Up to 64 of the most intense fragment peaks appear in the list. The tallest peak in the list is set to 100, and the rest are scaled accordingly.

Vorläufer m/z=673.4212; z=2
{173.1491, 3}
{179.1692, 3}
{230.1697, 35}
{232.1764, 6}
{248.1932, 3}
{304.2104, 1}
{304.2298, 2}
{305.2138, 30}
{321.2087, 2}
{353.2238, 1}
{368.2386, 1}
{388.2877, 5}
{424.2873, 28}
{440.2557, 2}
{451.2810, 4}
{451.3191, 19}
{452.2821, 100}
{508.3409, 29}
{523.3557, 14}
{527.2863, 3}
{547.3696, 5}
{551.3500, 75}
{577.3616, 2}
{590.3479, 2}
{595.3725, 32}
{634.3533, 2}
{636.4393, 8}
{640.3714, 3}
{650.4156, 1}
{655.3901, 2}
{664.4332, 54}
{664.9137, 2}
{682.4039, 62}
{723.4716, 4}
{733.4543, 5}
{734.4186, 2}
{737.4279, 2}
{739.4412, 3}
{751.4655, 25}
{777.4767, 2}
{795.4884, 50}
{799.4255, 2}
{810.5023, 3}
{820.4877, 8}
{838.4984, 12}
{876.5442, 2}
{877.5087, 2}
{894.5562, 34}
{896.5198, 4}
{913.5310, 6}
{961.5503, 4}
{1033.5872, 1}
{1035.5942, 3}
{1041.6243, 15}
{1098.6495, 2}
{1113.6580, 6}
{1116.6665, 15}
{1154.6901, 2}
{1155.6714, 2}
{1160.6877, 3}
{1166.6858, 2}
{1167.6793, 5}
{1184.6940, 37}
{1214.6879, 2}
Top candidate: (+304.21)-FVLSSGK(+304.21), confident
Molecular formula: C50[13C]14H106N10[15N]4O16
Mass error: +1.2 ppm
Matched intensity: 75%
Backbone bonds with an ion: 6 of 6
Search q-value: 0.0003
Neutral mass: 1344.828 Da
Order taken from the database: none
Identified fragments: 305.2138 (intact tag); 424.2873 (a1); 451.3191 (y1); 452.2821 (b1); 508.3409 (y2); 523.3557 (a2); 551.3500 (b2); 577.3616 (y3-H2O); 595.3725 (y3); 636.4393 (a3); 664.4332 (b3); 682.4039 (y4); 723.4716 (a4); 733.4543 (b4-H2O); 751.4655 (b4); 777.4767 (y5-H2O); 795.4884 (y5); 810.5023 (a5); 820.4877 (b5-H2O); 838.4984 (b5); 876.5442 (y6-H2O); 877.5087 (b6-H2O); 894.5562 (y6)

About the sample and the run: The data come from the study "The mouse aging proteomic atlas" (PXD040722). The sample was taken from Mus musculus. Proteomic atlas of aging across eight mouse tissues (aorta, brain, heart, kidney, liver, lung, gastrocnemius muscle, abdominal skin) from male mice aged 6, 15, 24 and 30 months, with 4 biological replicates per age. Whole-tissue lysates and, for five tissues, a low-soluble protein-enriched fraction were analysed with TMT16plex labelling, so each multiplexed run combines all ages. The protein sample was treated with trypsin for digestion. These spectra were measured on Orbitrap Fusion Lumos.